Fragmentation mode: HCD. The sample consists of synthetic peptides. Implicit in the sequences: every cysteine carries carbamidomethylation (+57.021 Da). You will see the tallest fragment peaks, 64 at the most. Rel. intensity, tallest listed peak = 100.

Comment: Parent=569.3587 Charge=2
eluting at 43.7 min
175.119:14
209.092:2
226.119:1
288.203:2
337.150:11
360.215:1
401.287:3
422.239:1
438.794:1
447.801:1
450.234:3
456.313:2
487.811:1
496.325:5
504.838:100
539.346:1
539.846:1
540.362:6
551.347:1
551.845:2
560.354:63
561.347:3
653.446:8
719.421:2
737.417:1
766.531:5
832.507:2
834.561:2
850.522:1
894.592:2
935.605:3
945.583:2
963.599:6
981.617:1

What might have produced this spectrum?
{"EPQLLRLLR": "99%"}

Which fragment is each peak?
175.119 is y1, 209.092 is b2-H2O, 226.119 is internal PQ, 288.203 is y2, 337.150 is b3-H2O, 360.215 is b6-H2O++, 401.287 is y3, 447.801 is y7-NH3++, 450.234 is b4-H2O, 456.313 is y7++, 496.325 is y8-NH3++, 504.838 is y8++, 540.362 is y4-NH3, 560.354 is prec-H2O++, 653.446 is y5-NH3, 719.421 is b6-H2O, 766.531 is y6-NH3, 832.507 is b7-H2O, 850.522 is b7, 894.592 is y7-NH3, 935.605 is a8, 945.583 is b8-H2O, 963.599 is b8

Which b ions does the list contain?
b7 and b8.